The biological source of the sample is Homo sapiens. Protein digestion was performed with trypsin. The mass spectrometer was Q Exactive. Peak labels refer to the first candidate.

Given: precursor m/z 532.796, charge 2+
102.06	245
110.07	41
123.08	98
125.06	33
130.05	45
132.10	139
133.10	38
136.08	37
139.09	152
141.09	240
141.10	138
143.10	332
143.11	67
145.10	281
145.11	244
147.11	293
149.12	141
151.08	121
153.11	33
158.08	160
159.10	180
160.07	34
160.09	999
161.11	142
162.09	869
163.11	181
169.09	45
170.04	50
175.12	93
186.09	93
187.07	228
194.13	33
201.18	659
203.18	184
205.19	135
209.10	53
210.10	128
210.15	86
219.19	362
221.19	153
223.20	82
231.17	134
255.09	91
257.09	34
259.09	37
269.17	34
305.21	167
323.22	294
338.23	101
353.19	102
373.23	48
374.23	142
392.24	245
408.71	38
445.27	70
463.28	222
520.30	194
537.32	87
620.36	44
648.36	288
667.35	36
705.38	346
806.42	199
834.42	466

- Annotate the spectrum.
    132.10 y1
  231.17 y2
  392.24 b1
  463.28 b2
  520.30 b3
  648.36 b4
  705.38 b5
  834.42 b6
  445.27 b2-H2O
  102.06 imm E
  305.21 tag ion

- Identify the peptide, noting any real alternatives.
  (+304.21)-SAGQGEVL, probability 99%

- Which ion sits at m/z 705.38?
  The peak at m/z 705.38 is assigned to b5, which represents the first 5 residues (SAGQG), charge 1+.

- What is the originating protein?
  Filamin-A (FLNA, P21333), residues 310 to 317.

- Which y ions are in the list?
  y1 and y2.

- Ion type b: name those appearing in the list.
  b1, b2, b3, b4, b5 and b6.